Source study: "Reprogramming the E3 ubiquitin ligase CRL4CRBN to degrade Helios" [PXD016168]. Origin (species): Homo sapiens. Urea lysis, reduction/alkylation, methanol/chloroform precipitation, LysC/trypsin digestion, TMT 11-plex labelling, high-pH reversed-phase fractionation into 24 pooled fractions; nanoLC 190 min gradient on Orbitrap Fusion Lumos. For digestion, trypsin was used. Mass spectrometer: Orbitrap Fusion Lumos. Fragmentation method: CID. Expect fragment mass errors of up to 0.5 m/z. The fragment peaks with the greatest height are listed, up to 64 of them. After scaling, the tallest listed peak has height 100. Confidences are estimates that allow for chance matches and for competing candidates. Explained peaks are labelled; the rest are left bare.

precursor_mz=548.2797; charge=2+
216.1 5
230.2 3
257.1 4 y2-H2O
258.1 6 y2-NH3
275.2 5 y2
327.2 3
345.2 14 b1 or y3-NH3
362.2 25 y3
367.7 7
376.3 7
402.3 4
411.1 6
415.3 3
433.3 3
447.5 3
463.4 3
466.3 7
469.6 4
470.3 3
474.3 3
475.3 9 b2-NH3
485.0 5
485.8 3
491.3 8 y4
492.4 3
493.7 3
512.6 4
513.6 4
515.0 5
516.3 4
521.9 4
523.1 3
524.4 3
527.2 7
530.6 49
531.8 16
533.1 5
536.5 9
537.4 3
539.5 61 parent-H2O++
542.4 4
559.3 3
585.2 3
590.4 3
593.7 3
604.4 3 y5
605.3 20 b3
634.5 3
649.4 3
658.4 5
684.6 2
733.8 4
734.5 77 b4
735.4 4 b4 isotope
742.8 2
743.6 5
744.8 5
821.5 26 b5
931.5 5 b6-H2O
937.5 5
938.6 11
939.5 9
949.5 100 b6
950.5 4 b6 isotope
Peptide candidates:
1. (tmt)-DFLESQQ [99%]
Modified residues: a TMT 6/10/11-plex tag on the N-terminus
Elemental formula: C45[13C]4H75N10[15N]O17
Precursor mass error: +0.1 ppm
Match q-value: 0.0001
Protein match: Cochlin (COCH, O43405)
Residues: 544-550
Stretches of unproven order: D1-F2